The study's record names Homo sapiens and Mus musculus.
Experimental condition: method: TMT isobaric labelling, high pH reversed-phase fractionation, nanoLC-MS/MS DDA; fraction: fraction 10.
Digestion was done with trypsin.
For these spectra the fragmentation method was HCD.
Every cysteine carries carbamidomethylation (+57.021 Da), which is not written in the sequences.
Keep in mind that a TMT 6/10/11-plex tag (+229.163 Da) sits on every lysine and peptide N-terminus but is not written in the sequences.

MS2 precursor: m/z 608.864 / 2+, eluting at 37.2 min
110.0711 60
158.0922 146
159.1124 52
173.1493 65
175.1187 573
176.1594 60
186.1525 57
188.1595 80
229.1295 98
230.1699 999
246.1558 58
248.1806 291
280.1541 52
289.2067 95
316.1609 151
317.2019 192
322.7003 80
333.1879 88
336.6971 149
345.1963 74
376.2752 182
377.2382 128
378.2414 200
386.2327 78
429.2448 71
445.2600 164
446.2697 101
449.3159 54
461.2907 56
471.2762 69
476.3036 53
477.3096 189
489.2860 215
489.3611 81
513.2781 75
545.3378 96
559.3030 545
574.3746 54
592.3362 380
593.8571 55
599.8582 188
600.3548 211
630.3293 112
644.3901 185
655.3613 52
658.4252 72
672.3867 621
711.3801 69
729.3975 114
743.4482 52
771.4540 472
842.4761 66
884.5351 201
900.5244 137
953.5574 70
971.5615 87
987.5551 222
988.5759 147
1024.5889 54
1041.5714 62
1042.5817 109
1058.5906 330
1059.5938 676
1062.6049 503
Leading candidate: SQNIVLSAR (secure, 99%)
PTMs: only the fixed ones; Molecular formula: C49[13C]4H94N15[15N]O16; Backbone bonds with an ion: 8 of 8; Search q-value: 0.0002; From protein: Neuroblastoma amplified sequence (Nbas, E9Q411); Location: 721-729; Taxon: Mus musculus; Order not fixed by the main ion series: none
Fragment matches:
110.0711 60 ?
158.0922 146 y1-NH3
159.1124 52 ?
173.1493 65 ?
175.1187 573 y1
176.1594 60 ?
186.1525 57 ?
188.1595 80 ?
229.1295 98 y2-NH3
230.1699 999 tag ion
246.1558 58 y2
248.1806 291 ?
280.1541 52 ?
289.2067 95 a1
316.1609 151 y3-NH3
317.2019 192 b1
322.7003 80 ?
333.1879 88 y3
336.6971 149 ?
345.1963 74 ?
376.2752 182 ?
377.2382 128 ?
378.2414 200 ?
386.2327 78 ?
429.2448 71 y4-NH3
445.2600 164 b2
446.2697 101 y4
449.3159 54 ?
461.2907 56 ?
471.2762 69 ?
476.3036 53 ?
477.3096 189 ?
489.2860 215 ?
489.3611 81 ?
513.2781 75 ?
545.3378 96 y5
559.3030 545 b3
574.3746 54 ?
592.3362 380 ?
593.8571 55 ?
599.8582 188 p-H2O^2
600.3548 211 p-NH3^2
630.3293 112 ?
644.3901 185 a4
655.3613 52 b4-NH3
658.4252 72 y6
672.3867 621 b4
711.3801 69 ?
729.3975 114 ?
743.4482 52 ?
771.4540 472 b5
842.4761 66 ?
884.5351 201 b6
900.5244 137 y8
953.5574 70 b7-H2O
971.5615 87 b7
987.5551 222 ?
988.5759 147 ?
1024.5889 54 b8-H2O
1041.5714 62 ?
1042.5817 109 ?
1058.5906 330 ?
1059.5938 676 ?
1062.6049 503 ?